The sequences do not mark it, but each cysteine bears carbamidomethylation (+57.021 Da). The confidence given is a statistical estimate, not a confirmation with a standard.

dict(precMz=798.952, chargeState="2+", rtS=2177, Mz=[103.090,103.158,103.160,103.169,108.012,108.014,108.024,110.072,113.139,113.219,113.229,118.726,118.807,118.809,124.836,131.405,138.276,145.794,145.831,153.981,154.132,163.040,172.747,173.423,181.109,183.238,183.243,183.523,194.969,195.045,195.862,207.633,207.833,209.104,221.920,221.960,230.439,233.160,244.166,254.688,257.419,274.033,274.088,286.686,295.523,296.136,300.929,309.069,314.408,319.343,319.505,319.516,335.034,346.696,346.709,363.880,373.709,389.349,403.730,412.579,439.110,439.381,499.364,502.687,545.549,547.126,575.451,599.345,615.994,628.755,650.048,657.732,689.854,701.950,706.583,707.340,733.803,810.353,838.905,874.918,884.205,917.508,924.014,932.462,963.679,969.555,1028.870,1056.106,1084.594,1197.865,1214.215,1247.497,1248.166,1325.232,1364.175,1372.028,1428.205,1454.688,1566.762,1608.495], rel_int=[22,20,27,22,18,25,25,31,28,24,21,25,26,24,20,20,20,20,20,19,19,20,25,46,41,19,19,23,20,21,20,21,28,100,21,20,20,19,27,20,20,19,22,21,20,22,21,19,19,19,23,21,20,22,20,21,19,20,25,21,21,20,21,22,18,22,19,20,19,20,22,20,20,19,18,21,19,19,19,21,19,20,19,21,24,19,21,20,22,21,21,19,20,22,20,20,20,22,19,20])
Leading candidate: HASIIILTSGTTGTPK 0.60
Fragment annotation: 110.072 [Imm-H] | 181.109 [a2] | 209.104 [b2] | 244.166 [y2] | 296.136 [b3]

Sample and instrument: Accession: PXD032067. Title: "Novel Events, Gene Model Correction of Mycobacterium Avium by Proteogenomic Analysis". The sample was prepared from Mycobacterium avium 104. Deep proteomic and proteogenomic characterisation of Mycobacterium avium strain 104 grown to mid-log phase, to identify novel peptides, correct gene models and detect variant proteins. A pool of three biological replicate cultures was fractionated into 12 basic reversed-phase fractions and analysed by DDA in technical triplicate; unfractionated digests were analysed by DIA to validate a spectral library. Sample conditions: strain: 104 (cyan fluorescent protein plasmid); material: cells (cell pellet lysate); medium: 7H9 with albumin dextrose catalase, glycerol, Tween80, kanamycin; time: mid-log phase. The protease here was trypsin. Instrument of acquisition: Orbitrap Fusion.